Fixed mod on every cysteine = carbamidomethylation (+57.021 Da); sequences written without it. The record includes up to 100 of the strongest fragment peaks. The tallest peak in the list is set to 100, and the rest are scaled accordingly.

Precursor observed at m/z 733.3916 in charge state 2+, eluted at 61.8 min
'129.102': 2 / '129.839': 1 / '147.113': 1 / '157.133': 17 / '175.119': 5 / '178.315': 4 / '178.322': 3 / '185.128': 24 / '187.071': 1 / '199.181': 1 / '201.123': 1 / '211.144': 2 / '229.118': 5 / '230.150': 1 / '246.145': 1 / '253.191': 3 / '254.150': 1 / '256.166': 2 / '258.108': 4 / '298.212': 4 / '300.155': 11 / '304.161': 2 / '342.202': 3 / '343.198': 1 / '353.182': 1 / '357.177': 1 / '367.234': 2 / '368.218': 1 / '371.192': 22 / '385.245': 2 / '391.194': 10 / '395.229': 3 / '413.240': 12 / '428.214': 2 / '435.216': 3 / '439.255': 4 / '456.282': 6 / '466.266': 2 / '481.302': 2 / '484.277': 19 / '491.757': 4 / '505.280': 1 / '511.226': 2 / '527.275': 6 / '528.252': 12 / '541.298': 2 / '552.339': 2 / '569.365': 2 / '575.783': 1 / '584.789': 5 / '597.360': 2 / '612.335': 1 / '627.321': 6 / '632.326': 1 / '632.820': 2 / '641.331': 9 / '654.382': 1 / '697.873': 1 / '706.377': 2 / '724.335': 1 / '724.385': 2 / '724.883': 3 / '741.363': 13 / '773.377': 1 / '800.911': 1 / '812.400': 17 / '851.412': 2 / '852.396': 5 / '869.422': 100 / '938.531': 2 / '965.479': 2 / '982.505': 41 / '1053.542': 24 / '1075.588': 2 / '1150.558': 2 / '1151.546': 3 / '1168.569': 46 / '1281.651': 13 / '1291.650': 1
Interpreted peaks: 157.13 (a2), 175.12 (y1), 185.13 (b2), 187.07 (int DA), 201.12 (int ID-CO), 229.12 (int ID), 298.21 (b3), 300.16 (int IDA), 304.16 (y2), 342.20 (int LID), 357.18 (int DALG), 385.25 (a4), 391.19 (y3), 395.23 (b4-H2O), 413.24 (b4), 435.22 (y8++), 456.28 (a5), 466.27 (b5-H2O), 484.28 (b5), 491.76 (y9++), 511.23 (y4-NH3), 527.28 (y10++), 528.25 (y4), 569.37 (a6), 575.78 (y11-H2O++), 584.79 (y11++), 597.36 (b6), 627.32 (y5), 632.33 (y12-H2O++), 632.82 (y12-NH3++), 641.33 (y12++), 654.38 (b7), 697.87 (y13++), 724.34 (y6-NH3), 724.39 (precursor-H2O++), 724.88 (precursor-NH3++), 741.36 (y6), 812.40 (y7), 851.41 (y8-H2O), 852.40 (y8-NH3), 869.42 (y8), 938.53 (b10), 965.48 (y9-NH3), 982.51 (y9), 1053.54 (y10), 1075.59 (b11), 1150.56 (y11-H2O), 1151.55 (y11-NH3), 1168.57 (y11), 1281.65 (y12)
Best candidate: ALIDALGANVHSER (firm)
PTMs: none
Explained intensity: 86%
Cleavages seen: 13 of 13
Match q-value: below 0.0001
Precursor neutral mass: 1464.769 Da

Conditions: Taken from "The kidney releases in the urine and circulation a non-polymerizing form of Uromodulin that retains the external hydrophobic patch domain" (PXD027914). Sample details: organism: Homo sapiens; method: Orbitrap Fusion Lumos, trypsin digest, EThcD. The proteins underwent trypsin digestion. MS2 fragmentation method: HCD.